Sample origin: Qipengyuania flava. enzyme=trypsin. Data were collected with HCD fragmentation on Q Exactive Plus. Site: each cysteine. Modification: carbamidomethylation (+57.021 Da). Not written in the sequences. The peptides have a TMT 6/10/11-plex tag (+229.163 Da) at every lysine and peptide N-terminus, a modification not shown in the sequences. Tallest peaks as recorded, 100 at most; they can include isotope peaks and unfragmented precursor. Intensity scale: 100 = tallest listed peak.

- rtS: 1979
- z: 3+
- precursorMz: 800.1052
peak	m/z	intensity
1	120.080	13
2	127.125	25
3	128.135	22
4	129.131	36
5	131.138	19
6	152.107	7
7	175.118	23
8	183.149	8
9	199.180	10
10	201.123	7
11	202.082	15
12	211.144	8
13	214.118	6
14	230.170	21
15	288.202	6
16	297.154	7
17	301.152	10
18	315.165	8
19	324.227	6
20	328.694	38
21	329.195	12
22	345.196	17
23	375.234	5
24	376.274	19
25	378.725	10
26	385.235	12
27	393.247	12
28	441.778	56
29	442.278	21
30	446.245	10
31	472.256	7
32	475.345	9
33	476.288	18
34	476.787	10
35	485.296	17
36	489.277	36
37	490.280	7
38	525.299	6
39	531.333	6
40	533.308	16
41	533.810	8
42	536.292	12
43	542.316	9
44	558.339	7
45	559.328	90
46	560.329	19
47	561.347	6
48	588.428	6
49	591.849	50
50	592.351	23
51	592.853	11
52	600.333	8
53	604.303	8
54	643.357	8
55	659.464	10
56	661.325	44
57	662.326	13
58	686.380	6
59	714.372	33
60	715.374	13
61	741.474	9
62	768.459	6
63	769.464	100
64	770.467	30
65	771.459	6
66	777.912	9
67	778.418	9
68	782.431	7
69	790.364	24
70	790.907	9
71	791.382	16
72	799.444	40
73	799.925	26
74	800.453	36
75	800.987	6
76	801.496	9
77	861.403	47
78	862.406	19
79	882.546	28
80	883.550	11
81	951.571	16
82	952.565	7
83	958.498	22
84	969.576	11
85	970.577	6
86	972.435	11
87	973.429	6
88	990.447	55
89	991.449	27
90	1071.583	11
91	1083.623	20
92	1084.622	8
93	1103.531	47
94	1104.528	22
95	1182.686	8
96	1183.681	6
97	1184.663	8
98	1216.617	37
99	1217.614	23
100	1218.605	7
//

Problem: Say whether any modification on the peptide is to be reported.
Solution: Yes. To be listed: deamidation on N1.

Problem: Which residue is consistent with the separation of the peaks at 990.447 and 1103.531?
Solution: The spacing of 113.084 matches leucine or isoleucine (L/I), whose residue mass is 113.084.

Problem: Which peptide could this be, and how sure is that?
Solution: N(+0.98)TIPILSNVLIEAEGDNSLR [very high]

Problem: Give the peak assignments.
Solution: tag reporter 127.13 | tag reporter 128.14 | tag reporter 129.13 | tag reporter 131.14 | y(1) 175.12 | int. IP-CO 183.15 | int. LS 201.12 | int. SN 202.08 | int. IP 211.14 | int. NV 214.12 | cleaved tag 230.17 | y(2) 288.20 | int. LSN-H2O 297.15 | int. SNV 301.15 | int. LSN 315.17 | int. IPI 324.23 | b(1) 345.20 | y(3) 375.23 | b(2) 446.25 | y(4) 489.28 | y(4) isotope 490.28 | int. PILSN 525.30 | a(3) 531.33 | b(3) 559.33 | b(3) isotope 560.33 | y(5) 604.30 | y(6) 661.33 | y(6) isotope 662.33 | a(5) 741.47 | b(5) 769.46 | b(5) isotope 770.47 | y(7) 790.36 | y(8) 861.40 | y(8) isotope 862.41 | b(6) 882.55 | b(6) isotope 883.55 | b(7)-H2O 951.57 | b(7) 969.58 | b(7) isotope 970.58 | y(9)-H2O 972.44 | y(9) 990.45 | y(9) isotope 991.45 | b(8) 1083.62 | b(8) isotope 1084.62 | y(10) 1103.53 | y(10) isotope 1104.53 | b(9) 1182.69 | b(9) isotope 1183.68 | y(11) 1216.62 | y(11) isotope 1217.61

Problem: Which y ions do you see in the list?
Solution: y1, y2, y3, y4, y5, y6, y7, y8, y9, y10 and y11.

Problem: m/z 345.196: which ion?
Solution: m/z 345.196 is labelled b(1), which refers to the first residue (N), charge 1+.